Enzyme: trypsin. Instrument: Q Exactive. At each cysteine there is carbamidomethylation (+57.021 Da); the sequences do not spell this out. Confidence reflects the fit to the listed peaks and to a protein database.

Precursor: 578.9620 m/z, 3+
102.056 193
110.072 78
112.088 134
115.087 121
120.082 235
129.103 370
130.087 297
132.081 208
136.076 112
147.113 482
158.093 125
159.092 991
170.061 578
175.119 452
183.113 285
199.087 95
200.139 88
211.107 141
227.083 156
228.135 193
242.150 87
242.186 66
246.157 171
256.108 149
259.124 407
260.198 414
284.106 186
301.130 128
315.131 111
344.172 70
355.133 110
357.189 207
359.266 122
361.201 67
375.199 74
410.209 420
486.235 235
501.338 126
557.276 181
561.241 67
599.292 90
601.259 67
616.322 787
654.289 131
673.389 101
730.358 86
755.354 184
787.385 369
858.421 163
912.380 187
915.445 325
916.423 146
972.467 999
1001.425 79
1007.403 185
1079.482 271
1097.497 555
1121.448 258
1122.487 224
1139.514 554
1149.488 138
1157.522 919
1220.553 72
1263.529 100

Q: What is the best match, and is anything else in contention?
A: LNFERDSAEGDAAVLK
Confidence in the match: almost certain, 99%

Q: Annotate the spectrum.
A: 102.06: immonium E | 112.09: immonium R-NH3 | 120.08: immonium F | 129.10: y1-H2O | 130.09: y1-NH3 | 147.11: y1 | 200.14: a2 | 211.11: b2-NH3 | 228.14: b2 | 242.15: internal-AAV | 242.19: y2-H2O | 260.20: y2 | 315.13: internal-GDAA | 357.19: b3-H2O | 359.27: y3 | 375.20: b3 | 486.24: b4-H2O | 501.34: y5 | 616.32: y12 2+ | 673.39: y7 | 916.42: b8-NH3
Probably co-isolated: WGGAGNPSAWR (2+, m/z 579.78): 175.12: y1 | 301.13: b3 | 361.20: y2 | 787.39: y7 | 858.42: y8 | 915.45: y9 | 972.47: y10